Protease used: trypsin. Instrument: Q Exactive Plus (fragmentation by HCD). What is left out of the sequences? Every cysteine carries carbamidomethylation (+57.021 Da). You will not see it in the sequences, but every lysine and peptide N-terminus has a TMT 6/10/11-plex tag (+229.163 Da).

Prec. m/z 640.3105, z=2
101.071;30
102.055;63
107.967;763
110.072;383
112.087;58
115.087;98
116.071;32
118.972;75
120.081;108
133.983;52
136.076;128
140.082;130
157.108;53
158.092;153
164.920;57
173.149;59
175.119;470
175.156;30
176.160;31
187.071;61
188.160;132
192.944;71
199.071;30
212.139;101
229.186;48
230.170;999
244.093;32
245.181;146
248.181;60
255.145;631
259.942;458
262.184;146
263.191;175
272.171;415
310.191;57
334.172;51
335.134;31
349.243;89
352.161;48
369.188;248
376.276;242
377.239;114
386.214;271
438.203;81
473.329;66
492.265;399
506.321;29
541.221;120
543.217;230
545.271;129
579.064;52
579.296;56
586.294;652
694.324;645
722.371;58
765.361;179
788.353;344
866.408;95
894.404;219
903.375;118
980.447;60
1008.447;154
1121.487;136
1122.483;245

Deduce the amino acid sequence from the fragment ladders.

In neutral form, the 2+ precursor at m/z 640.3105 has a mass of 1278.606 Da.

Start at 19.018 (water plus a proton) and follow the y series from the C-terminus:
y1 175.119: +156.101 = R
y2 272.171: +97.052 = P
y3 386.214: +114.043 = N
y5 586.294: +200.080 = a gap consistent with A + E
y7 788.353: +202.059 = a gap consistent with A + M, or D + S
y8 903.375: +115.022 = D
Last y ion to whole peptide (MH+): 376.24 = F with the terminal +229.16

We read the b series from the N-terminus, starting from a proton (1.007):
b1 377.239: +376.232 = F with the terminal +229.16
b2 492.265: +115.026 = D
b3 579.296: +87.031 = S
b4 694.324: +115.028 = D
b5 765.361: +71.037 = A
b6 894.404: +129.043 = E
b7 1008.447: +114.043 = N
Remaining mass between the last b ion and MH+ - H2O: 253.16 = a gap consistent with P + R

Calculated mass 1278.604 Da; matched peptide FDSDAENPR.

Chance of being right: 90%
Fragment annotation: 102.055 [imm E], 112.087 [imm R-17], 120.081 [imm F], 157.108 [y1-18], 158.092 [y1-17], 175.119 [y1], 187.071 [internal DA], 230.170 [intact tag], 244.093 [internal EN], 255.145 [y2-17], 272.171 [y2], 349.243 [a1], 369.188 [y3-17], 377.239 [b1], 386.214 [y3], 492.265 [b2], 579.296 [b3], 586.294 [y5], 694.324 [b4], 765.361 [b5], 788.353 [y7], 866.408 [a6], 894.404 [b6], 903.375 [y8], 980.447 [a7], 1008.447 [b7]